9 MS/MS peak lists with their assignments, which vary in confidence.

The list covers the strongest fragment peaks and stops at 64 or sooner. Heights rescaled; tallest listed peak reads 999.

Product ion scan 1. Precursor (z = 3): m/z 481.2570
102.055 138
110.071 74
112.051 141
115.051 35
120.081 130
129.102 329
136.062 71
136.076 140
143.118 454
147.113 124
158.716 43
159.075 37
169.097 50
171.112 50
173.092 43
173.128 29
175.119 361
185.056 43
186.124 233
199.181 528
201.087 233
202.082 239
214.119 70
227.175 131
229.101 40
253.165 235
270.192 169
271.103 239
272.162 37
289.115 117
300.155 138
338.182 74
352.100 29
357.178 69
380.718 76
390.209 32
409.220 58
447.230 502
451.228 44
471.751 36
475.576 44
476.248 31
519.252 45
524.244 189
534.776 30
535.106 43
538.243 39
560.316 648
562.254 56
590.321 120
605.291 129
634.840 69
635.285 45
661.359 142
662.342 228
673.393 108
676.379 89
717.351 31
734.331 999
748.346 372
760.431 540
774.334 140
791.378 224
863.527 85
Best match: unidentified

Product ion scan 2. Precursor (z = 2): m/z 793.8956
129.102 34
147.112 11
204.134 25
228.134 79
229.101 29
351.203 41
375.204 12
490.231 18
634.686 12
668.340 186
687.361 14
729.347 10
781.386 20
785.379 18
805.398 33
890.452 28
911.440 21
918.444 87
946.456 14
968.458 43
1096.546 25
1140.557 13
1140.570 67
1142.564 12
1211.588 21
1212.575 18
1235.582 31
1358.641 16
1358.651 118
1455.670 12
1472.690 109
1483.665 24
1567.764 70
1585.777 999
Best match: unassigned

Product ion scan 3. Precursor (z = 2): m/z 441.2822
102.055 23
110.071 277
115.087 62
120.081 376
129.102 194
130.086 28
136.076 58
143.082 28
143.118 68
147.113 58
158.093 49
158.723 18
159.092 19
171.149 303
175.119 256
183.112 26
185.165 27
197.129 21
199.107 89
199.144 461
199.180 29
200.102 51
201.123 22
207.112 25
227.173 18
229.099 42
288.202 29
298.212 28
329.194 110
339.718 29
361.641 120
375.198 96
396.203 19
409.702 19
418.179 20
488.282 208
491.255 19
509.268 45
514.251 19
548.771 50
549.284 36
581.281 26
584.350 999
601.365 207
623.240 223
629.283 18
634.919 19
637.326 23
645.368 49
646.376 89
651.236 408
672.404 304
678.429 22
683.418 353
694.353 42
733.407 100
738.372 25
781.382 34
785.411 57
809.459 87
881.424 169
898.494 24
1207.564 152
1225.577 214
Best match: unassigned

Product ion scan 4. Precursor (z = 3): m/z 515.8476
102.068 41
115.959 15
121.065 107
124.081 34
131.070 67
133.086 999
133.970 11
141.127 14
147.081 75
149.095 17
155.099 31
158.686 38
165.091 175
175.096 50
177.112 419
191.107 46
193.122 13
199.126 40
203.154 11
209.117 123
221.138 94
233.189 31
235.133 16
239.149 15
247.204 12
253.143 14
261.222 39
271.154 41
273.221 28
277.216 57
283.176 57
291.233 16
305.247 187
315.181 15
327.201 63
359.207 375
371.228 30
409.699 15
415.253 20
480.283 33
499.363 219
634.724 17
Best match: no reliable match

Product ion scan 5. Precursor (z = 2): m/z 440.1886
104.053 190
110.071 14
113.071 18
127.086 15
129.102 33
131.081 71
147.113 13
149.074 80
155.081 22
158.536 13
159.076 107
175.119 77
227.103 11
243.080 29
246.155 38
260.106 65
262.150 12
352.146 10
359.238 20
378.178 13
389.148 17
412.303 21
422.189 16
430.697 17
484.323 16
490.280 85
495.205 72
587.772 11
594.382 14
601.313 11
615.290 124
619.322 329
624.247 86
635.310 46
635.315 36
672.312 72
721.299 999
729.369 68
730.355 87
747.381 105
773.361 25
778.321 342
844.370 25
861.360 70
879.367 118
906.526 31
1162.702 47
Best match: no reliable match

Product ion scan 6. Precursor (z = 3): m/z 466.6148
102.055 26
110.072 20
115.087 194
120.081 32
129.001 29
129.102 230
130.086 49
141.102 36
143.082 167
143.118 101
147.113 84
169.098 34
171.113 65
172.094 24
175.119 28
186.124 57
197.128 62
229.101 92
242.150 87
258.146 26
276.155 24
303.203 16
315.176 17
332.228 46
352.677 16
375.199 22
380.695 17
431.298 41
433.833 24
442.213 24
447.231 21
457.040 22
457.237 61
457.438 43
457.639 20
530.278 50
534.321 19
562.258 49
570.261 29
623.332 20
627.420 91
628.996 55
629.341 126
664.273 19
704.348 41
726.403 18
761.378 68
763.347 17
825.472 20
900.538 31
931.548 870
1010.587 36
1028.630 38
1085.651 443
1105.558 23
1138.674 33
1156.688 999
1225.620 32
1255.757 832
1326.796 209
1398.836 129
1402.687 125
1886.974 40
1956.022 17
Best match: unknown

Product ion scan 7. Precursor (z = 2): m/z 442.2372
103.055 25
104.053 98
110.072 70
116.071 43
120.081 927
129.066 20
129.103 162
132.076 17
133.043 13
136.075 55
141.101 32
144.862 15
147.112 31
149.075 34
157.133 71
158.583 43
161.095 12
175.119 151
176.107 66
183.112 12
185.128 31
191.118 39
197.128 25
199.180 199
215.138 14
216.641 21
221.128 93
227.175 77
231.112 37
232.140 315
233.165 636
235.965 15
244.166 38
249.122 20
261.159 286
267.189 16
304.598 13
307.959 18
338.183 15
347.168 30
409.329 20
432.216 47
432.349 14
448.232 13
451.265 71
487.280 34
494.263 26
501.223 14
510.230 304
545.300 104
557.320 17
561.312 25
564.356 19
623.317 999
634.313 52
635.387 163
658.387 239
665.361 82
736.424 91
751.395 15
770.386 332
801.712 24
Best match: IFIYDGR
Assignment confidence: strong, 95%
Modifications: none
Calculated monoisotopic mass: 882.4600 Da
Precursor mass error: -0.1 ppm
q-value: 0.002
Protein: Peptidylprolyl isomerase domain and WD repeat-containing protein 1 (PPWD1, Q96BP3)
Species: Homo sapiens
Order taken from the database: none
Fragment annotation:
175.119 → y1
232.140 → y2
347.168 → y3
510.230 → y4
623.317 → y5
770.386 → y6
261.159 → b2
233.165 → a2
120.081 → Imm-F
136.075 → Imm-Y

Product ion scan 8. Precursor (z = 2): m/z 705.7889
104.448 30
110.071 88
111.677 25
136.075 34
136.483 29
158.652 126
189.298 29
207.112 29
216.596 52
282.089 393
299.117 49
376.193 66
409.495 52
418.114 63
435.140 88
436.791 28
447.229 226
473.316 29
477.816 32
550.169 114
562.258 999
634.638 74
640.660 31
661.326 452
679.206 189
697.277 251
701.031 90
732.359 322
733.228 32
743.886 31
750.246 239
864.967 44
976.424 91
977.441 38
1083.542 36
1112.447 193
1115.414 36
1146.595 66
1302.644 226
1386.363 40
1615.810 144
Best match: MGDEMDAM[+15.9949]IPER
Assignment confidence: weak, 55%
Fragment annotation:
661.326 → y5
732.359 → y6
679.206 → b6
750.246 → b7
697.277 → precursor-NH3++

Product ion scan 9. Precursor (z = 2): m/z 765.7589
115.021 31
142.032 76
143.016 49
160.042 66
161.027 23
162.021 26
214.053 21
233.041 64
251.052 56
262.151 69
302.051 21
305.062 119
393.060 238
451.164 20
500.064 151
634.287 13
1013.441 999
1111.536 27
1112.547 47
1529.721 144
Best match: unknown

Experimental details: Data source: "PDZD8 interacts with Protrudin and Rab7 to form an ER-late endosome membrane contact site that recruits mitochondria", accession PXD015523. The origin of the sample is Homo sapiens. Enzymatic digestion was performed using trypsin. Spectra were acquired on Q Exactive Plus. The peak lists were processed by MaxQuant, which moves fragments of known charge to their 1+ m/z.